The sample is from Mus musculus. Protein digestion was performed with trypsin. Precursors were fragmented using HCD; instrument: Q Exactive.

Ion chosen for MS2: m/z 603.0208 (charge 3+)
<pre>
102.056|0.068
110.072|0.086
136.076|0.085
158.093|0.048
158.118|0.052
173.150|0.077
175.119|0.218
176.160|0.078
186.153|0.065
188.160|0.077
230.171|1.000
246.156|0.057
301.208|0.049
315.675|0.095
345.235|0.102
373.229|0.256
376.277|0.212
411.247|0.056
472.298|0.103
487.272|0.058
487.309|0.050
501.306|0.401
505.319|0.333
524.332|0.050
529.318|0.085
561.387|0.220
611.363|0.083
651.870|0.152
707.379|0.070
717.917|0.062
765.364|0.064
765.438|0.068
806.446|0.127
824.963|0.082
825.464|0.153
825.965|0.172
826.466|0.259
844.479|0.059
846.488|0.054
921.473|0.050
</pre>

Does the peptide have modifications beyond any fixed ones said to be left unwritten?
Yes, this peptide has a TMT 6/10/11-plex tag on the N-terminus, methylation on E1, a TMT 6/10/11-plex tag on K4 and a TMT 6/10/11-plex tag on K10.

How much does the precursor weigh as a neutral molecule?
With 1.00728 as the proton mass, (m/z − 1.00728) × 3 = 1806.041 Da.

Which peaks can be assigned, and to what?
102.056 = immonium E, 230.171 = tag ion, 345.235 = a1, 373.229 = b1, 376.277 = y1, 472.298 = b2, 487.309 = y2-H2O, 501.306 = b5 2+, 505.319 = y2, 529.318 = b3, 651.870 = b8 2+, 707.379 = y4, 717.917 = y9 2+, 806.446 = y5, 921.473 = y6

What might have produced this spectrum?
[TMT6plex]-E[Methyl]VGK[TMT6plex]DVSDEK[TMT6plex] 90%

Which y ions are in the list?
y1, y2, y4, y5, y6 and y9.

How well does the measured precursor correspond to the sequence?
Compared with the calculated m/z (603.0187), the error amounts to +3.5 ppm.